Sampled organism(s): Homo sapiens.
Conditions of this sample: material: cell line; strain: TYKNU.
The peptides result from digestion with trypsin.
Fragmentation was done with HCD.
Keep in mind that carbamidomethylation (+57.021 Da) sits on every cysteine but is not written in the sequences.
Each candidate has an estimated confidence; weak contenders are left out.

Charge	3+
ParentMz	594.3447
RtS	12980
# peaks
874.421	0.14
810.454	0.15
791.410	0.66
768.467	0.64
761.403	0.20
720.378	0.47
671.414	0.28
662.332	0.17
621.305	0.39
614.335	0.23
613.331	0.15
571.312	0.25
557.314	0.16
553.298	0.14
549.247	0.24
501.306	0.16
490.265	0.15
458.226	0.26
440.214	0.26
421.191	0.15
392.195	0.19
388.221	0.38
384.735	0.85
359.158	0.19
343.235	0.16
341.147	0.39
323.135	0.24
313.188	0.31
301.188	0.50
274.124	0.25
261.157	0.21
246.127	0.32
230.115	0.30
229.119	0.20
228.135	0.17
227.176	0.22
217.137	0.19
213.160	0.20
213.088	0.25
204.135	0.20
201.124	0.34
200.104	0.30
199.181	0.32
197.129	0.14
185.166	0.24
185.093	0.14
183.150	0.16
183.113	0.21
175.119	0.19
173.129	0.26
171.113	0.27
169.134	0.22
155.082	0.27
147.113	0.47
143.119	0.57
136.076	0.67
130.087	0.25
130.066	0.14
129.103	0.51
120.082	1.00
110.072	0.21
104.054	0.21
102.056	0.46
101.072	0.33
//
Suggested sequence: ETQVILLDTPGIISPGK 99%
Mods: none
Chemical formula: C80H137N19O26
Bonds covered: 10 of 16
Protein: GTPase Era, mitochondrial (ERAL1, O75616)
Marked peaks: 147.113 is y1; 204.135 is y2; 301.188 is y3; 388.221 is y4; 501.306 is y5; 671.414 is y7; 768.467 is y8; 384.735 is y8^2; 359.158 is b3; 458.226 is b4; 571.312 is b5; 129.103 is y1-18; 130.087 is y1-17; 213.088 is b2-18; 341.147 is b3-18; 440.214 is b4-18; 553.298 is b5-18; 102.056 is a1; 101.072 is immonium Q